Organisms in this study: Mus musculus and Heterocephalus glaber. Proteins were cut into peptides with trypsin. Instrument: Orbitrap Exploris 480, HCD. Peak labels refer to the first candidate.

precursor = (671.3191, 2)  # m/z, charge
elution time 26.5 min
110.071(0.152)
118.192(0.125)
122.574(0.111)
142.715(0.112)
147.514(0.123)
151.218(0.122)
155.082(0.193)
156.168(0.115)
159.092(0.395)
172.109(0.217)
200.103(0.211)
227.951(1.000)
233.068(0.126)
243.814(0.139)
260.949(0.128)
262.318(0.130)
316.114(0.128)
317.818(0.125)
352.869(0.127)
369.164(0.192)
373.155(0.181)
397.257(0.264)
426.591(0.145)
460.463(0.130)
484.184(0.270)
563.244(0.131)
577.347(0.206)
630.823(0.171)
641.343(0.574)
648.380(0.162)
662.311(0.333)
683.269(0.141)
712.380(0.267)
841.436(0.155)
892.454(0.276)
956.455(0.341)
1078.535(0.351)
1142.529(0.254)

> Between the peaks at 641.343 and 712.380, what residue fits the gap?
The two peaks differ by 71.037; this matches alanine (A), residue mass 71.037.

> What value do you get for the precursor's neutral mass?
Computed: 1340.624 Da. Method: (m/z − 1.00728) × 2.

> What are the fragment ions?
110.071: imm. H; 159.092: imm. W; 172.109: a2; 200.103: b2; 316.114: int. DEA; 397.257: y3; 484.184: b4-NH3; 563.244: y9-NH3++; 577.347: y5-CH4SO; 641.343: y5; 648.380: y6-CH4SO; 662.311: parent-H2O++; 683.269: b6-H2O; 712.380: y6; 841.436: y7; 892.454: y8-CH4SO; 956.455: y8; 1078.535: y9-CH4SO; 1142.529: y9

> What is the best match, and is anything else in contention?
QAWDEAPM(ox)HIK (99%)

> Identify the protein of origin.
17-beta-hydroxysteroid dehydrogenase type 6 (HSD17B6, G5BB63, Heterocephalus glaber), residues 225 to 235.

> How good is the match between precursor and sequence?
Calc. m/z 671.3164, error +4.0 ppm.